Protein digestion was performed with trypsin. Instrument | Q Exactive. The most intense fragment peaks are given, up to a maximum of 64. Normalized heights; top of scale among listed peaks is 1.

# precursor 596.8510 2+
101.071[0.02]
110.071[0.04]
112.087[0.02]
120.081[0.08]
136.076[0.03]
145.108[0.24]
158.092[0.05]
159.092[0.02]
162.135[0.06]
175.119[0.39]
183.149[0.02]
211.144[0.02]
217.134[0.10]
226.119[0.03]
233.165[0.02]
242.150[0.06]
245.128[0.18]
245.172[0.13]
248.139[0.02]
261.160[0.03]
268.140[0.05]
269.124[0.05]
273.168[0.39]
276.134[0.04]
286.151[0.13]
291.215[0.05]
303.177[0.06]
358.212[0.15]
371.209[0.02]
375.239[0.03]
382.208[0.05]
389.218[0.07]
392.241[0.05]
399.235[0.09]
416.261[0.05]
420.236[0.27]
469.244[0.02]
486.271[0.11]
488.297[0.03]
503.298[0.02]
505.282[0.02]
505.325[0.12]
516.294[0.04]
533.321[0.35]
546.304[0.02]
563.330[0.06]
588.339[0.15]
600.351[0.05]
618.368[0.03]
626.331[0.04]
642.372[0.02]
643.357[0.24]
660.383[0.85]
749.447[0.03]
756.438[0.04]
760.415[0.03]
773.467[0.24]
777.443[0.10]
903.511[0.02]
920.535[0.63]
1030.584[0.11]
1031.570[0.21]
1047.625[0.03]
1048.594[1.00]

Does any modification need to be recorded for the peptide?
Yes; an iTRAQ 4-plex tag on the N-terminus.

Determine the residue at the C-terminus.
Arginine (R).

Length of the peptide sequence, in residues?
It contains 8 residues.

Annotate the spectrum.
101.071: imm(Q); 112.087: imm(R-17); 120.081: imm(F); 145.108: tag ion; 158.092: y1-17; 175.119: y1; 183.149: internal LP-28; 211.144: internal LP; 217.134: internal PF-28; 233.165: internal FL-28; 242.150: internal LQ; 245.128: internal PF; 245.172: a1; 261.160: internal FL; 273.168: b1; 286.151: y2-17; 303.177: y2; 358.212: internal FLP; 389.218: internal FLQ; 392.241: a2; 399.235: y3-17; 416.261: y3; 420.236: b2; 486.271: internal PFLQ; 505.282: internal FLPF; 505.325: a3; 516.294: b3-17; 533.321: b3; 546.304: y4-17; 563.330: y4; 588.339: prec-17^2; 643.357: y5-17; 660.383: y5; 749.447: a5; 756.438: y6-17; 760.415: b5-17; 773.467: y6; 777.443: b5; 903.511: y7-17; 920.535: y7

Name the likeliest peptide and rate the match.
* (+144.10)-QFLPFLQR (0.99)

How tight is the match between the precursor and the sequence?
The error is -1.0 ppm relative to the theoretical m/z of 596.8516.

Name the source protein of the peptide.
Staphylococcal nuclease domain-containing protein 1 (Snd1, Q78PY7), residues 516 to 523.

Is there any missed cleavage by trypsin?
Zero.